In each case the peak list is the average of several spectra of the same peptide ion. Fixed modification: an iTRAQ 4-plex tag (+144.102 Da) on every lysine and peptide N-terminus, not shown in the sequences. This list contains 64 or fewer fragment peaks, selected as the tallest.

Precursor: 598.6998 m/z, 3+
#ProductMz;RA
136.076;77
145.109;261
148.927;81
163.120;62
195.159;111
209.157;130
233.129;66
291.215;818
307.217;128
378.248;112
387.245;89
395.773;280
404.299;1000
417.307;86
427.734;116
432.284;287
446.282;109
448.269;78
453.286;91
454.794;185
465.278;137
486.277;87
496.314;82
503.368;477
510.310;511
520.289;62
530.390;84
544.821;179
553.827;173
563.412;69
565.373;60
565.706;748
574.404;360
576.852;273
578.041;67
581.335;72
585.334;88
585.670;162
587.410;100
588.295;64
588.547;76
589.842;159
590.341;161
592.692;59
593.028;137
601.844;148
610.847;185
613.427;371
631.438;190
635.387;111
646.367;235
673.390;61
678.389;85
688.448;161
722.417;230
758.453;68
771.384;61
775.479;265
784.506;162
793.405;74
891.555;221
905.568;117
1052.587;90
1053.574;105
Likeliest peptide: KITPYQSNAVIK
Confidence: 0.99
Could also be: none
Mods: only the fixed ones
Chemical formula: C74[13C]9H140N19[15N]3O21
Calculated mass: 1793.0776 Da
Intensity explained: 56%
Order not shown by the fragments: P4-Y5
Identified fragments: 404.299 y2+; 291.215 y1+; 510.310 b6++; 503.368 y3+; 613.427 b3-H2O+; 574.404 y4+; 775.479 y6+; 145.109 cleaved tag; 646.367 b9++; 891.555 b5+; 631.438 b3+; 610.847 b8++; 544.821 b7-H2O++; 553.827 b7++; 688.448 y5+; 601.844 b8-H2O++; 593.028 precursor-NH3+++; 209.157 b1++; 307.217 b3-H2O++; 446.282 b5++; 417.307 b1+; 530.390 b2+; 136.076 imm(Y); 758.453 y6-NH3+; 592.692 precursor-H2O+++

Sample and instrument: The sample under study is from Plasmodium falciparum. Fragmentation method: HCD.